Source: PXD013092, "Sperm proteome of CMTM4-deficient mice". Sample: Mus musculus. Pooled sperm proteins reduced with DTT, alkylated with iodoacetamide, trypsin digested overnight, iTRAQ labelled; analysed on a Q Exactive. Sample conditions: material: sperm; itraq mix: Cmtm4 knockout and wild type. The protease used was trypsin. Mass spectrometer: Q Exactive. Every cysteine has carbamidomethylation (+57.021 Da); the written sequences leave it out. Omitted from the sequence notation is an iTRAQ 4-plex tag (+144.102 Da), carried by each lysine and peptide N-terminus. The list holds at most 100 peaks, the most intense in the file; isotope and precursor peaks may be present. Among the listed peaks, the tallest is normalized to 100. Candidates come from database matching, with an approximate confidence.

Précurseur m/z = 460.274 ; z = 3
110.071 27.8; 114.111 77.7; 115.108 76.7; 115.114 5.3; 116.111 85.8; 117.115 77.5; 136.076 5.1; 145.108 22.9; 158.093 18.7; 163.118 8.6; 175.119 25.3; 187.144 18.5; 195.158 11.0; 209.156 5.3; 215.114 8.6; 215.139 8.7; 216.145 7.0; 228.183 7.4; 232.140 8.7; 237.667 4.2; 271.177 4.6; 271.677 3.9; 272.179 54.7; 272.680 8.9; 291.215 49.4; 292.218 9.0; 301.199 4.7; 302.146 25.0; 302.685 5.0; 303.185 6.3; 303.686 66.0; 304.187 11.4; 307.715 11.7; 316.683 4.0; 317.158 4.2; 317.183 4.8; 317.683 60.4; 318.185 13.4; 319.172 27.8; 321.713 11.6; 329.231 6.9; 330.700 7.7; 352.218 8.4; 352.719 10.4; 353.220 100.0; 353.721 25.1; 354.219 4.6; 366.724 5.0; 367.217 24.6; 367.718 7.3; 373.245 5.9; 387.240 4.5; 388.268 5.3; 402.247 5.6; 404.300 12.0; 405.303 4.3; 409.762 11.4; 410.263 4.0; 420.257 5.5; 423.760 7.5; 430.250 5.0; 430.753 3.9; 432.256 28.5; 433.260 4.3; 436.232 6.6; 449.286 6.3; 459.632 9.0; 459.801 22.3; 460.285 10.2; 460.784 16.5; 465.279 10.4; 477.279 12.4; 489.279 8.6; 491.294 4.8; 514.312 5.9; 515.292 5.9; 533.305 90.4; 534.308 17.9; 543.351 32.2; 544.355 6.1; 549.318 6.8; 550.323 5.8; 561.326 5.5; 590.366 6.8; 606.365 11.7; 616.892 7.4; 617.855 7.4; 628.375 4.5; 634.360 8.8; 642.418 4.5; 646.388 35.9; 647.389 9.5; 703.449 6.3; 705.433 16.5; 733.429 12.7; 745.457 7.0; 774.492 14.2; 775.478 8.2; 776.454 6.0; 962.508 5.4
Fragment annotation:
175.119 → y_1 +R
232.140 → y_2 +G
319.172 → y_3 +S
432.256 → y_4 +I
533.305 → y_5 +T
646.388 → y_6 +I
745.457 → y_7 +V
962.508 → y_9 +GC
209.156 → b_1++ +K
237.667 → b_2++ +G
634.360 → b_3 +C
317.683 → b_3++
733.429 → b_4 +V
367.217 → b_4++
423.760 → b_5++ +I
158.093 → y_1-NH3
215.114 → y_2-NH3
302.146 → y_3-NH3
515.292 → y_5-H2O
628.375 → y_6-H2O
465.279 → b_6-H2O++
606.365 → a_3
705.433 → a_4
145.108 → whole tag
114.111 → tag reporter
115.108 → tag reporter
115.114 → tag reporter
116.111 → tag reporter
117.115 → tag reporter
318.185 → b_3++ isotope
367.718 → b_4++ isotope
433.260 → y_4 isotope
534.308 → y_5 isotope
647.389 → y_6 isotope
Proposed peptides:
* KGCVITISGR - firm, 99%
PTMs: only the fixed ones
Calculated monoisotopic mass: 1377.8006 Da
Share of listed intensity explained: 51%
Cleavages seen: 9 of 9
Measured neutral mass: 1377.800 Da
Residues whose order the peaks leave open: none